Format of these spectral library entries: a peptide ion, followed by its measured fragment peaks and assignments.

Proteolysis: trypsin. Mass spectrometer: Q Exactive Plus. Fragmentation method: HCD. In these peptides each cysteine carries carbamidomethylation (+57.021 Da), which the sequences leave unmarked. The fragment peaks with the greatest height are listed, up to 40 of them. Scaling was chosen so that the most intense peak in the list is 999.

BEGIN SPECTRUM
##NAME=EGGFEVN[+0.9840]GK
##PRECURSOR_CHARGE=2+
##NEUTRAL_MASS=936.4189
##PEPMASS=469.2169
70.065:73;
70.879:32;
72.081:114 <immonium V>;
74.060:44;
84.044:120 <immonium E-H2O>;
84.081:200 <immonium K-NH3>;
86.097:420;
102.055:180 <a1>;
110.071:59;
120.080:999 <immonium F>;
129.102:272 <y1-H2O>;
130.086:102 <y1-NH3>;
136.075:206;
141.065:48;
147.112:175 <y1>;
159.076:44 <a2>;
169.060:146 <b2-H2O>;
177.101:263 <GF-CO internal>;
186.123:65 <y2-H2O>;
187.070:31 <b2>;
197.127:67;
198.086:44;
204.133:446 <y2>;
205.096:78 <GF internal>;
215.138:58;
249.158:117;
277.117:76 <FE internal>;
301.150:38 <y3-H2O>;
319.159:306 <y3>;
334.138:36 <GFE internal>;
345.154:239;
373.148:69 <b4-H2O>;
417.218:31;
418.227:223 <y4>;
529.259:169 <y5-H2O>;
546.260:32;
547.268:278 <y5>;
659.344:50;
660.346:118;
694.337:32 <y6>
END SPECTRUM
Certainty: 99%

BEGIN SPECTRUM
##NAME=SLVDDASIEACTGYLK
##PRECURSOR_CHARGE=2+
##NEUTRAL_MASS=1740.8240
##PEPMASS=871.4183
120.080:218;
129.102:482 <y1-H2O>;
130.086:176 <y1-NH3>;
136.075:400 <immonium Y>;
147.112:325 <y1>;
159.090:99;
171.112:91;
173.128:871 <a2>;
185.164:135;
201.122:999 <b2>;
215.101:107 <VD internal>;
242.149:151;
245.057:185;
260.196:132 <y2>;
302.096:91 <DDA internal>;
330.128:199 <VDD internal>;
371.118:137;
371.204:196;
380.125:127;
408.119:183;
465.143:108;
480.281:168 <y4>;
484.199:120;
512.225:95;
581.328:175 <y5>;
741.356:266 <y6>;
812.393:394 <y7>;
839.426:100;
923.425:109 <y8-H2O>;
941.433:665 <y8>;
1034.564:137;
1035.560:176;
1054.520:382 <y9>;
1141.547:569 <y10>;
1148.653:114;
1212.588:251 <y11>;
1242.680:97;
1327.617:192 <y12>;
1442.639:388 <y13>;
1541.735:102
END SPECTRUM
Certainty: 99%

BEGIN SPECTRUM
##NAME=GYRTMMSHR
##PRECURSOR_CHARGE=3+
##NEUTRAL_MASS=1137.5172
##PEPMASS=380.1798
84.045:99;
84.081:673;
86.097:400;
104.053:754 <immonium M>;
110.071:335 <immonium H>;
112.087:135 <immonium R-NH3>;
115.087:78;
120.081:432;
129.102:537;
130.086:231;
136.076:360 <immonium Y>;
147.113:268;
156.592:121 <y2++>;
158.092:84 <y1-NH3>;
175.119:597 <y1>;
193.097:202 <a2>;
225.098:151 <SH internal>;
231.112:133 <b4-NH3++>;
245.132:77;
247.107:120;
267.145:999;
275.182:115;
312.179:230 <y2>;
332.664:103;
363.225:159;
363.423:71;
365.703:146;
377.192:144 <b3>;
397.247:99;
399.209:779 <y3>;
426.009:81;
426.260:78;
450.245:101 <a4>;
459.722:108 <y7++>;
478.240:200 <b4>;
521.281:71;
530.249:384 <y4>;
581.286:232 <a5>;
609.279:286 <b5>;
613.329:131
END SPECTRUM
Certainty: 99%

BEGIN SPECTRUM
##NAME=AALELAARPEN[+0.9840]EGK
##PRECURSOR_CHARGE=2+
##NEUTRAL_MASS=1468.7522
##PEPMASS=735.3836
102.055:150 <immonium E>;
110.071:200;
120.081:248;
129.102:999 <y1-H2O>;
130.086:358 <y1-NH3>;
136.075:792;
147.113:745 <y1>;
185.128:159;
186.123:252 <y2-H2O>;
201.121:330;
204.134:424 <y2>;
211.144:194;
223.107:391;
226.118:248;
243.133:213;
249.160:165;
251.103:167;
256.165:399 <b3>;
258.143:189;
276.154:172;
380.145:156;
385.205:236 <b4>;
468.243:149;
589.295:172;
607.800:194 <y11++>;
636.333:390;
640.304:166;
643.361:148;
664.336:268 <y12++>;
674.292:180 <y6>;
704.343:157;
707.369:537;
717.383:444;
901.422:289 <y8>;
972.469:394 <y9>;
973.460:298;
1085.563:416 <y10>;
1137.563:288 <b11>;
1214.557:268;
1219.627:168
END SPECTRUM
Certainty: 85%

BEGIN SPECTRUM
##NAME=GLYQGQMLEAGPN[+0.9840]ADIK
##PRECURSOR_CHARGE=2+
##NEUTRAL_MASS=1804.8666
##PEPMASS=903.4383
129.065:111 <AG internal>;
129.102:301 <y1-H2O>;
130.085:119 <y1-NH3>;
136.075:999 <immonium Y>;
143.117:149 <a2>;
147.112:280 <y1>;
171.111:97 <b2>;
181.096:241;
185.127:121;
260.195:292 <y2>;
292.127:393 <YQ internal>;
297.117:96;
334.174:144 <b3>;
375.222:149 <y3>;
399.147:138 <PN[+0.9840]AD internal>;
428.160:90;
446.258:373 <y4>;
561.284:164 <y5>;
574.268:114;
630.287:80 <b6-NH3>;
645.353:103;
658.338:388 <y6>;
715.359:516 <y7>;
730.358:488;
786.392:448 <y8>;
829.427:423;
830.418:132;
897.429:139 <y9-H2O>;
915.436:320 <y9>;
928.494:439;
977.476:79;
1027.564:307;
1028.527:381 <y10>;
1030.510:85;
1156.603:263;
1159.560:290 <y11>;
1278.587:92;
1293.582:82;
1319.662:135;
1344.638:431 <y13>
END SPECTRUM
Certainty: 99%